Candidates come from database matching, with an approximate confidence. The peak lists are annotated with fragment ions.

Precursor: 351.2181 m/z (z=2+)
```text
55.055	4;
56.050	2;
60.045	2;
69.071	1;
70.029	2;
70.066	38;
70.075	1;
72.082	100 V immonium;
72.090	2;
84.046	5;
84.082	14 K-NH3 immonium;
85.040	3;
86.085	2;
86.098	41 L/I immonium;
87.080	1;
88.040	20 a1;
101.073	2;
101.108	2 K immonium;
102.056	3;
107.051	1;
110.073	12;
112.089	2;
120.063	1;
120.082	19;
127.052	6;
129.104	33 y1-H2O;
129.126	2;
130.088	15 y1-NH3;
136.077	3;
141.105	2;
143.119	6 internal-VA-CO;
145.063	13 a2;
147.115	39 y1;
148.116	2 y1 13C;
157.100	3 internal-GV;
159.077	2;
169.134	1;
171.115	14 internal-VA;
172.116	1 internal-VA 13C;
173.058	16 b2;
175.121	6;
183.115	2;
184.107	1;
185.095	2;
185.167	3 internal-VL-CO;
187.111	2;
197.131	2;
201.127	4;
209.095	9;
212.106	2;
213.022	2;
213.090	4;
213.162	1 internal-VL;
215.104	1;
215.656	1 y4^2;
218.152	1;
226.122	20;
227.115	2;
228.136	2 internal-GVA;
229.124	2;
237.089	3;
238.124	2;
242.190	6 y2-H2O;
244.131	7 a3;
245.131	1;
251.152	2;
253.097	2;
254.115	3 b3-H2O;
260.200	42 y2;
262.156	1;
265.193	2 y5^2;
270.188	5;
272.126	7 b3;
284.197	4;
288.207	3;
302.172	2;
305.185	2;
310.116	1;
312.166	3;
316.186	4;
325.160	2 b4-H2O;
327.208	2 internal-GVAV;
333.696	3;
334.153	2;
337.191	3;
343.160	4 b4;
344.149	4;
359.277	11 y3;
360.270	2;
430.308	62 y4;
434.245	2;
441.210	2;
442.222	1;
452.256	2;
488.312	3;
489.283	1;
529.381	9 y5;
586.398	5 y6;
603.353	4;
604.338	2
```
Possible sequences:
* DGVAVLK [confident, 98%]
Mods: none | Formula: C31H56N8O10 | Bond coverage: 6 of 6 | Source protein: 60 kDa heat shock protein, mitochondrial (HSPD1, P10809) | Species: Homo sapiens | Neutral mass: 700.422 Da | Termini: one end was not made by the enzyme

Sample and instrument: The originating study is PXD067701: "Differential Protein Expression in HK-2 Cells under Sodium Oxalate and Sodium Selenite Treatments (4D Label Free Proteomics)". This one is from Homo sapiens. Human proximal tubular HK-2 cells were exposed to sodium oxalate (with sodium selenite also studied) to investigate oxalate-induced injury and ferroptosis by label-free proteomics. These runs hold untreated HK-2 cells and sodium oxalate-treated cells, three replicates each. Sample conditions: strain: HK-2; material: cells; treatment: sodium oxalate. Peptides were produced with trypsin as the protease. Instrument: Q Exactive, HCD.